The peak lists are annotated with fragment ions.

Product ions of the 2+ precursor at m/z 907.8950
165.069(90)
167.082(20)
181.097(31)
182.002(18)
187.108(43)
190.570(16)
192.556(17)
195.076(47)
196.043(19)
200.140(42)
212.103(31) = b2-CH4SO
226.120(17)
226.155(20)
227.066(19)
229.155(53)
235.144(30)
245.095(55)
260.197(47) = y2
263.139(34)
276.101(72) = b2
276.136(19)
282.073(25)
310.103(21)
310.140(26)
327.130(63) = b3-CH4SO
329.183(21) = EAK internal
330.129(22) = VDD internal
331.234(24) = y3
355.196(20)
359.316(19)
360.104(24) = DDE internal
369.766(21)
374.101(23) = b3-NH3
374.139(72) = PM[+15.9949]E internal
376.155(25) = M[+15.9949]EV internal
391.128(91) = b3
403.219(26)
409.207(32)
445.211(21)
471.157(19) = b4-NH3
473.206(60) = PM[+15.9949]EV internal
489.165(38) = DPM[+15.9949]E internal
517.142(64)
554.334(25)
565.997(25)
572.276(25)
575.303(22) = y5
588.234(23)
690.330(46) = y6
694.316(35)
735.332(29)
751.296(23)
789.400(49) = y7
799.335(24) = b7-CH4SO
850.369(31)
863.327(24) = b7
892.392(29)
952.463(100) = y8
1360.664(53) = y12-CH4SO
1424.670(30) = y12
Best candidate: M[+15.9949]QDPM[+15.9949]EVYVDDEAKL
Estimated confidence: almost certain
Chemical formula: C76H119N17O30S2 | Mass error: +0.2 ppm | Intensity explained: 47% | Protein: Spliceosome RNA helicase DDX39B homolog (hel-1, Q18212) | Position in protein: 239-253 | Precursor neutral mass: 1813.775 Da | Stretches of unproven order: M1-Q2, P4-V7, D11-E12, K14-L15

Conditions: The sample was obtained from Caenorhabditis elegans. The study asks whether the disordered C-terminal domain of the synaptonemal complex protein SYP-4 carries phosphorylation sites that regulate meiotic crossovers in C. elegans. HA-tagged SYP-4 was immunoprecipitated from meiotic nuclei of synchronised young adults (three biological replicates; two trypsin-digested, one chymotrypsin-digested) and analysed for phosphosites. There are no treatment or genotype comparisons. Sample conditions: strain: syp-4::ha(ie29); gfp::cosa-1(meIs8); genotype: HA-tagged SYP-4, GFP-tagged COSA-1; material: meiotic nuclei from germline; time: young adult (48 hours after L1); medium: peptone-enriched nematode growth medium with E. coli OP50; treatment: bait: anti-HA antibody (SYP-4::HA); extract: anti-HA immunoprecipitation, in-gel digestion. Enzyme: chymotrypsin.